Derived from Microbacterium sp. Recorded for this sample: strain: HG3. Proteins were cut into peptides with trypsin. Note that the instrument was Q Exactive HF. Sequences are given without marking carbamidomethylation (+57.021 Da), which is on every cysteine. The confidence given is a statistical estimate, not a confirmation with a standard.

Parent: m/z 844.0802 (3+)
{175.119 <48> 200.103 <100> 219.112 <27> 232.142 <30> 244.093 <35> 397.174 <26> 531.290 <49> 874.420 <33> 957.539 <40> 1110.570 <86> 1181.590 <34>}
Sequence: GDAQLFAALADEFAHVDLDAVEGR
Assignment confidence: 0.90
Other contenders: nothing close
Modifications: none
Molecular formula: C111H168N30O38
Monoisotopic mass: 2529.2136 Da
Precursor error: +2.0 ppm
Bonds covered: 7 of 23
Neutral mass: 2529.219 Da
Residues the ladder does not order: G1-A3, Q4-F13, H15-V16, D17-D19, A20-E22
Fragment annotation: internal AQ 200.10, y(10) 1110.57, y(5) 531.29, y(1) 175.12, b(3) 244.09, y(11) 1181.59, y(8) 874.42, y(2) 232.14, internal FA 219.11